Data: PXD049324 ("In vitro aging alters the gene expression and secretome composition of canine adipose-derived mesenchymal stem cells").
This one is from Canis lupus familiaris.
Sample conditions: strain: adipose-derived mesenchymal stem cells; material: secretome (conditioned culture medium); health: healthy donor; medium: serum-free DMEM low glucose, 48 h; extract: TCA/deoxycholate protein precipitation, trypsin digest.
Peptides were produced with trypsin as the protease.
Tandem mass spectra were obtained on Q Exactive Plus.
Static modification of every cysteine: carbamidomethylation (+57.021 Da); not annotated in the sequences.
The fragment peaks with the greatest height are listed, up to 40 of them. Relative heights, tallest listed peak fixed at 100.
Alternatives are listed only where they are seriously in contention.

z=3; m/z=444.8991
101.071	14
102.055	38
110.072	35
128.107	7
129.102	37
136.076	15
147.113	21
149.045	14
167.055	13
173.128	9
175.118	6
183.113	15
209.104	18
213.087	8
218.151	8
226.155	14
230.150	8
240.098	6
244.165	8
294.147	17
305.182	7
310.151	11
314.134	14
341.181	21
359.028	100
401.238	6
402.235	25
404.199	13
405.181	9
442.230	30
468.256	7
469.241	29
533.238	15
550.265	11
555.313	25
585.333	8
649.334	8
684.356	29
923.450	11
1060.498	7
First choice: KPDTIEVQQM(+15.99)K - near certain, 99%
Mods: oxidation on M10; Precursor error: -0.0 ppm; Share of listed intensity explained: 48%; Bonds covered: 8 of 10
Peak identities: Imm-Q (101.071), Imm-E (102.055), y_1-H2O (129.102), y_1 (147.113), b_2 (226.155), y_2-CH4SO (230.150), y_2 (294.147), internal PDT (314.134), b_3 (341.181), y_3-H2O (404.199), y_3-NH3 (405.181), b_4 (442.230), y_4-NH3 (533.238), y_4 (550.265), b_5 (555.313), y_5-CH4SO (585.333), y_5 (649.334), b_6 (684.356)